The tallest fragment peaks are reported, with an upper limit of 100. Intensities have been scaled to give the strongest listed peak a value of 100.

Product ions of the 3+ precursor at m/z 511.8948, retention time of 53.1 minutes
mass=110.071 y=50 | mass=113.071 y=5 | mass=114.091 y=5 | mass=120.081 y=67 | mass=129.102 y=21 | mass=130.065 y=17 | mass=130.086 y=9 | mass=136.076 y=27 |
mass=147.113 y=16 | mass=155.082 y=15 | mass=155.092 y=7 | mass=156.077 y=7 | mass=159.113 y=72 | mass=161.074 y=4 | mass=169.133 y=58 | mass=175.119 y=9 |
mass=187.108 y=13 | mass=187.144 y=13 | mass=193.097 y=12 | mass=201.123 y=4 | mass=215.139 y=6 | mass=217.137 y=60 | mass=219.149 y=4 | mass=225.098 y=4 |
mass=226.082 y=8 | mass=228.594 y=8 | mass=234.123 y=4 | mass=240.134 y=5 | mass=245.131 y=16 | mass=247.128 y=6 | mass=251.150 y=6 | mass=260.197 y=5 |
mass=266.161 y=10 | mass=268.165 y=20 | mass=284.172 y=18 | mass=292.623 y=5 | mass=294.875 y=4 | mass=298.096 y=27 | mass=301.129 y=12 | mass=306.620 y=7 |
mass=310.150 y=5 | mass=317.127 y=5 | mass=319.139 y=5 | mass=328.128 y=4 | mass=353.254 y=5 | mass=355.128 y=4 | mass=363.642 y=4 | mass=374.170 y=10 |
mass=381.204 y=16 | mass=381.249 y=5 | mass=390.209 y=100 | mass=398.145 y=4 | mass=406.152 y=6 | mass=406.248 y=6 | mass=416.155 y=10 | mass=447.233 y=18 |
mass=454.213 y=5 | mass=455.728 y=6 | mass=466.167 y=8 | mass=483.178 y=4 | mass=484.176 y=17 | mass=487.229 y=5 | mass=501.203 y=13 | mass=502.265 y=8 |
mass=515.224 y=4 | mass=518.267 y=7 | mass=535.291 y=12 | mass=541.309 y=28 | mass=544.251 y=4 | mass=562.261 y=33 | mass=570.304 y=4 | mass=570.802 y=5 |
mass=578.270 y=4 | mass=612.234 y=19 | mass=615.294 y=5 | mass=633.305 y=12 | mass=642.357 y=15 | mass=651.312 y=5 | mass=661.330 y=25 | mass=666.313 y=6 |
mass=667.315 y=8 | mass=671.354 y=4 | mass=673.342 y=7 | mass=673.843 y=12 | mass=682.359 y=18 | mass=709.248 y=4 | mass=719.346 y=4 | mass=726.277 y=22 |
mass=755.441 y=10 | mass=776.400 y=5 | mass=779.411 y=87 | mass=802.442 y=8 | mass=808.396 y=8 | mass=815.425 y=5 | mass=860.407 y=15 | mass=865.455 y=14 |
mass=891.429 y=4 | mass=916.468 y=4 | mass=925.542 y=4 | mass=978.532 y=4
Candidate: HC[Carbamidomethyl]WQNFVDYHK 99%
PTMs: carbamidomethylation on C2
Monoisotopic mass: 1532.6619 Da
Cleavages seen: 9 of 10
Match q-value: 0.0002
Taxon: Phaffia rhodozyma
Order not shown by the fragments: H1-C2
Fragment matches: 147.11 is y1 | 284.17 is y2 | 447.23 is y3 | 562.26 is y4 | 661.33 is y5 | 808.40 is y6 | 298.10 is b2 | 484.18 is b3 | 612.23 is b4 | 306.62 is b4(2+) | 726.28 is b5 | 363.64 is b5(2+) | 129.10 is y1-18 | 130.09 is y1-17 | 266.16 is y2-18 | 544.25 is y4-18 | 466.17 is b3-18 | 709.25 is b5-17 | 355.13 is b5-17(2+) | 416.16 is internal DYH | 515.22 is internal VDYH | 110.07 is immonium H | 120.08 is immonium F | 136.08 is immonium Y
Further peaks fit a co-eluting peptide: LMPFEKMK (2+, m/z 512.27): 245.13 is b2 | 406.25 is y3 | 535.29 is y4 | 682.36 is y5 | 779.41 is y6

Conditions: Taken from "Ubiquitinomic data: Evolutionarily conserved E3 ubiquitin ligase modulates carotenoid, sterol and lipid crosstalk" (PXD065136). Organism: Phaffia rhodozyma. Recorded for this sample: strain: CBS 6938; material: cells; time: 12 h culture; extract: K-ε-GG ubiquitin remnant peptide enrichment. Protein cleavage by trypsin. Fragmentation by HCD; spectra measured on Q Exactive HF-X.